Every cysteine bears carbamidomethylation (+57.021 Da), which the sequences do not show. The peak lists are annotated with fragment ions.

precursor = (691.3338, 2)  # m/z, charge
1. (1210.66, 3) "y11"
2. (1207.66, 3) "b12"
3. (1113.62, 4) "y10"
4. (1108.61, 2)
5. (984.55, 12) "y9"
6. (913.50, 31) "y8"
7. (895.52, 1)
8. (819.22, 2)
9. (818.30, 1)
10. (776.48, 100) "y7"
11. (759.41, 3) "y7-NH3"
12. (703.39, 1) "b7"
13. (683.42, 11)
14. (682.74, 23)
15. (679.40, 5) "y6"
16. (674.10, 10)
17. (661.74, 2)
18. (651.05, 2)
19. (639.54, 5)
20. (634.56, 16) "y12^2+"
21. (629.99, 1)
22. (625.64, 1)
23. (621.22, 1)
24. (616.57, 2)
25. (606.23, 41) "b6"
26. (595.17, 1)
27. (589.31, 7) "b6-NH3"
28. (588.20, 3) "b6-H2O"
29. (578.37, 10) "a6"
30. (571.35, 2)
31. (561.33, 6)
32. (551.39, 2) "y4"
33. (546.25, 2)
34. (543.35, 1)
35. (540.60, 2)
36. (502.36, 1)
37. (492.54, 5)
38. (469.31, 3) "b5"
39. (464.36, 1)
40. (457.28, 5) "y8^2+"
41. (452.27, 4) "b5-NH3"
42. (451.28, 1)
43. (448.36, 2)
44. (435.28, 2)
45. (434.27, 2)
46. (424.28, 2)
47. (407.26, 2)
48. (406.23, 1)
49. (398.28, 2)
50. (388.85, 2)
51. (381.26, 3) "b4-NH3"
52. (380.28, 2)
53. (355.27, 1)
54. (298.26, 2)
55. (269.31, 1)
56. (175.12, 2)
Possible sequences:
  NGPEAHPGANYVR (99%)
PTMs: none; Precursor error: -0.3 ppm; Bond coverage: 9 of 12; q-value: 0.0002; Precursor neutral mass: 1380.653 Da; Residues the ladder does not order: G8-A9, N10-V12

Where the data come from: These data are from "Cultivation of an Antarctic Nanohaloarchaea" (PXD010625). The sample: run type: fraction series; organism: Candidatus Nanohaloarchaeum antarcticus with Halorubrum lacusprofundi (enrichment co-culture); material: cells (whole cell protein extract); extract: SDS-PAGE gel slice, in-gel trypsin digest; fraction: gel slice 95-175 kDa. Proteolysis was carried out with trypsin. Data acquired on Orbitrap Fusion Lumos. Fragment masses are of low resolution, good to about 0.5 m/z.